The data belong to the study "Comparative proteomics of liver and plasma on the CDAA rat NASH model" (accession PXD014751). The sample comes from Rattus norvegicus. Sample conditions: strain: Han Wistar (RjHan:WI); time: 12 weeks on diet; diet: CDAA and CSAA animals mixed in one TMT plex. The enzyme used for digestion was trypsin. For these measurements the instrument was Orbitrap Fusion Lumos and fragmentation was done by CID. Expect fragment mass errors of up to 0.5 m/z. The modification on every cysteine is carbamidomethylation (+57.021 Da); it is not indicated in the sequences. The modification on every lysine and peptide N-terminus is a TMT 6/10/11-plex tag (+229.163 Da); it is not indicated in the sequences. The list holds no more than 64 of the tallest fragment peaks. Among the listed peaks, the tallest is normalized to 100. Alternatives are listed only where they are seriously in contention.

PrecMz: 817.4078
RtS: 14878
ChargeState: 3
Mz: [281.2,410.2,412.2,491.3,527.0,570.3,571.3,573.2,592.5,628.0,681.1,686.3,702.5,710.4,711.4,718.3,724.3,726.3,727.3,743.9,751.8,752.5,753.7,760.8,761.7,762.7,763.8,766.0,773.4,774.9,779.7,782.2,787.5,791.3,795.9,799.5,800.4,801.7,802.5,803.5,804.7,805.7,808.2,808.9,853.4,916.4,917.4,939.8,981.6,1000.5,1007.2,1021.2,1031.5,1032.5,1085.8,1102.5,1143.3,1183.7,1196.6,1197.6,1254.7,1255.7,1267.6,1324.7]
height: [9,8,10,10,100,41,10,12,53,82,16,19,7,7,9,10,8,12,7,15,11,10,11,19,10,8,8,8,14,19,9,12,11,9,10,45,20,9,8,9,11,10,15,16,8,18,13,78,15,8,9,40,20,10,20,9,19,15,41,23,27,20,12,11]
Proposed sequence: LAGVPDAQAMAPVADQLYEDF - very high, 99%
Modified residues: only the fixed ones | Elemental formula: C107[13C]4H169N24[15N]O35S | Calculated mass: 2449.2038 Da | Share of listed intensity explained: 57% | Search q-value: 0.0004 | Source protein: Haloacid dehalogenase-like hydrolase domain-containing protein 3 (Hdhd3, A6J7V3) | Species: Rattus norvegicus | Cleavage: one end was not made by the enzyme
Fragment ions: 281.2 y(2); 410.2 y(3); 573.2 y(4); 686.3 y(5); 1000.5 y(8); 1196.6 y(10); 1267.6 y(11); 570.3 b(4); 853.4 b(7); 981.6 b(8); 527.0 b(9)^2; 1183.7 b(10); 592.5 b(10)^2; 1254.7 b(11); 628.0 b(11)^2; 939.8 b(17)^2; 1021.2 b(18)^2; 1085.8 b(19)^2; 1143.3 b(20)^2; 752.5 b(14)-18^2; 571.3 b(4) 13C; 1197.6 y(10) 13C; 1255.7 b(11) 13C